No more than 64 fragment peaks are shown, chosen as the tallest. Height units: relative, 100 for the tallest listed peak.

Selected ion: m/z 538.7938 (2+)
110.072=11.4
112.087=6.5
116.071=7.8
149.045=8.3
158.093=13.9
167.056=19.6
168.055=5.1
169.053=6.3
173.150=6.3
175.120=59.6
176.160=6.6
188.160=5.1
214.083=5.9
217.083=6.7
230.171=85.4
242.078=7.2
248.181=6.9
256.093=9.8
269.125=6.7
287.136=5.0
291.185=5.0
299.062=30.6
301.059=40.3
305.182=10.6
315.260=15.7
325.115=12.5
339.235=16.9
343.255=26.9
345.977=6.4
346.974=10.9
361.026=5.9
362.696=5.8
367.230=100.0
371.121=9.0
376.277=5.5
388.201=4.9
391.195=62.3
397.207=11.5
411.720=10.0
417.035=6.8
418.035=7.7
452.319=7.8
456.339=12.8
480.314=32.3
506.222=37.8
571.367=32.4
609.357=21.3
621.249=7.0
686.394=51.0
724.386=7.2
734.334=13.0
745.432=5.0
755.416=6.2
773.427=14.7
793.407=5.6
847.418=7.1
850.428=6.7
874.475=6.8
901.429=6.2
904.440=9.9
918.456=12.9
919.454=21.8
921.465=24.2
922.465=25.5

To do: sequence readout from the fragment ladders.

Precursor at m/z 538.7938 and 2+, hence neutral mass 1075.573 Da.

y-ion ladder, read starting at the C-terminus, from H2O plus a proton (19.018):
y1 175.120: +156.102 = R
y3 391.195: +216.075 = a gap that could be D + T, or E + S
y4 506.222: +115.027 = D
y5 621.249: +115.027 = D
y6 734.334: +113.085 = L/I
Remaining mass between the last y ion and MH+: 342.25 = L/I with the terminal +229.16

b series read N-terminus first; origin at a proton (1.007):
b1 343.255: +342.248 = L/I with the terminal +229.16
b2 456.339: +113.084 = L/I
b3 571.367: +115.028 = D
b4 686.394: +115.027 = D
b5 773.427: +87.033 = S
From the end of the b ladder to the whole peptide (MH+, less water): 285.14 = a gap that could be E + R, or V + W

Joining the ladders at b 773.427 and y 175.120: 129.04 = a mass that would fit E

That gives [TMT6plex]-LLDDS{129.04}R; these steps do not settle the rest. L is written for L/I.

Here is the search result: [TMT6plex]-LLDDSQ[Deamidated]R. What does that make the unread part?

Q[Deamidated] accounts for the 129.04 gap (calc. 129.043).
Calculated mass 1075.571 Da; observed 1075.573 Da.

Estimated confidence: 0.99
Interpreted peaks:
- y_1 +R, 175.12
- y_3 +SQ[Deamidated], 391.20
- y_4 +D, 506.22
- y_5 +D, 621.25
- y_6 +L, 734.33
- b_1 +[TMT6plex]-L, 343.26
- b_2 +L, 456.34
- b_3 +D, 571.37
- b_4 +D, 686.39
- b_5 +S, 773.43
- y_1-17, 158.09
- y_2-17, 287.14
- b_5-18, 755.42
- a_1, 315.26
- a_5, 745.43
- imm. R-17, 112.09
- cleaved tag, 230.17